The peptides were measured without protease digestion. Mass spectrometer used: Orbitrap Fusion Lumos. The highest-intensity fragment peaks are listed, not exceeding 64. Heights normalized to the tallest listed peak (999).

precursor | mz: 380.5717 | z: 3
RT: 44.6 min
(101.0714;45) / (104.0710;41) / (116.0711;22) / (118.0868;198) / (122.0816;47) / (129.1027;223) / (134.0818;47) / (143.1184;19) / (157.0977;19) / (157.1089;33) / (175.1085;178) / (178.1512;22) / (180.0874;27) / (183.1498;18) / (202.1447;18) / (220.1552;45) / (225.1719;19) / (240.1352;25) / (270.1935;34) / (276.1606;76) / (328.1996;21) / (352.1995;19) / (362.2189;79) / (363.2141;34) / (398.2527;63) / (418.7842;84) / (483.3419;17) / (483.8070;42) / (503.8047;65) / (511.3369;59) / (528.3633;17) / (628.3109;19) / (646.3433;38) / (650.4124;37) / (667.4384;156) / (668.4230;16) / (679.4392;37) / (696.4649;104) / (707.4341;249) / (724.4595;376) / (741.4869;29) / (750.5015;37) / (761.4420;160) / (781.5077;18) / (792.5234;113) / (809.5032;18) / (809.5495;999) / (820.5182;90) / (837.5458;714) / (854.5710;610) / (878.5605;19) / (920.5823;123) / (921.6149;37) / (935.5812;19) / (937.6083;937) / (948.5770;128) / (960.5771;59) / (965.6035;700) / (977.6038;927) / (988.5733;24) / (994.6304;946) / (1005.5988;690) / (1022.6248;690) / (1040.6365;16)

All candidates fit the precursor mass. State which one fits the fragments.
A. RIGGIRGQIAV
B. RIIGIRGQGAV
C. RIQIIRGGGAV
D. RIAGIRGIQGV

Select D (RIAGIRGIQGV). b and y ions matched in the spectrum: 3 for A, 3 for B, 6 for C and 10 for D.

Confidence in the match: 0.99
Peaks accounted for:
m/z 809.5495: a8
m/z 994.6304: a10
m/z 937.6083: a9
m/z 837.5458: b8
m/z 965.6035: b9
m/z 1005.5988: b10-NH3
m/z 1022.6248: b10
m/z 724.4595: b7
m/z 707.4341: b7-NH3
m/z 118.0868: y1
m/z 175.1085: y2
m/z 667.4384: b6
m/z 948.5770: b9-NH3
m/z 696.4649: a7
m/z 820.5182: b8-NH3
m/z 398.2527: b4
m/z 511.3369: b5
m/z 101.0714: Q immonium
m/z 650.4124: b6-NH3
m/z 270.1935: b2
m/z 157.0977: y2-H2O
m/z 483.3419: a5